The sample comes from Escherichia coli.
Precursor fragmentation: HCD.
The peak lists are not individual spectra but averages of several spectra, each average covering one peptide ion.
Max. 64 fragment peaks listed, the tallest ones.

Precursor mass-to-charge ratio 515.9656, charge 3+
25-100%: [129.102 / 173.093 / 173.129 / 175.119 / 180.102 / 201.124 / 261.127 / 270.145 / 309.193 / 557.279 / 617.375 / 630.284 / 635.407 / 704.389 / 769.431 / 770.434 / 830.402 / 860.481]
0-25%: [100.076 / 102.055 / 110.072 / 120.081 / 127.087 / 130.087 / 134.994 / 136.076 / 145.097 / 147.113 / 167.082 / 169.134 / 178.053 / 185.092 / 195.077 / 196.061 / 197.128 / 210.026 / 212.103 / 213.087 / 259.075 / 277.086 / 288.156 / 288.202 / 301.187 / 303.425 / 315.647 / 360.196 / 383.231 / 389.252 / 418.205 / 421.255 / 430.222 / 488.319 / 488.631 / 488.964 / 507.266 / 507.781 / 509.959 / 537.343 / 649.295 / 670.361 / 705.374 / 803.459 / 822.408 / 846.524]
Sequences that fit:
1. EM(ox)PVKVTKPVFVR 99%
Elemental formula: C71H120N18O18S
Explained intensity: 18%
Source protein: Aminomethyltransferase (gcvT, P27248)
Taxon: Escherichia coli
Order not shown by the fragments: E1-M2, P3-V4, K5-V6, T7-K8, P9-V10, F11-V12
Peaks accounted for: 102.055 (a1+) | 120.081 (imm(F)) | 175.119 (y1+) | 213.087 (b2-CH4SO+) | 259.075 (b2-H2O+) | 277.086 (b2+) | 309.193 (y5++) | 421.255 (y3+) | 509.959 (precursor-H2O+++) | 537.343 (y9++) | 617.375 (y5+) | 635.407 (y11++) | 846.524 (y7+)